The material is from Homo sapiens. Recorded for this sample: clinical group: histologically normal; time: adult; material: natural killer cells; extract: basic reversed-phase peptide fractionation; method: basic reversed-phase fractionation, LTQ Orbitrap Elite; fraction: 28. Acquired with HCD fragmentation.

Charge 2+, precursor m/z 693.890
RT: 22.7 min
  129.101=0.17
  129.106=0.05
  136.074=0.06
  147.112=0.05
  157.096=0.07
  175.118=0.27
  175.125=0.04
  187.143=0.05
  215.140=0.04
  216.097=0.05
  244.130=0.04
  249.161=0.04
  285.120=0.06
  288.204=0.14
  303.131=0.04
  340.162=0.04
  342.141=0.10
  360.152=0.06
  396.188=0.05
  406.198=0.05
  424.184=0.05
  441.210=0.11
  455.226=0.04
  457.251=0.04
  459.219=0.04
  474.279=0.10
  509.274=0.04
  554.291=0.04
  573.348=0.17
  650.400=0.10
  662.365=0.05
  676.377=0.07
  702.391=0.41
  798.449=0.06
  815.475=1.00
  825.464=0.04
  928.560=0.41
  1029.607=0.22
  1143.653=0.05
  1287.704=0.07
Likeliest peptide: VGSNTIIEVNGKR (99%)
Modified residues: none
Molecular formula: C58H103N19O20
Calculated mass: 1385.7627 Da
Share of listed intensity explained: 79%
Bonds covered: 10 of 12
Protein match: Septin-7 (SEPTIN7, Q16181)
Neutral mass: 1385.765 Da
Order not fixed by the main ion series: N10-K12
Matched peaks:
ion	m/z
y7	815.475
y6	702.391
y8	928.560
y1	175.118
y9	1029.607
a2	129.101
y5	573.348
b5-H2O	441.210
y4	474.279
y12	1287.704
b2	157.096
int. GSNT	360.152
y7-NH3	798.449
int. SNT-H2O	285.120
y10	1143.653
int. TI-CO	187.143
int. NT	216.097
b6-H2O	554.291
int. TI	215.140
int. SNT	303.131
b3	244.130
y4-NH3	457.251
b5	459.219
b4-H2O	340.162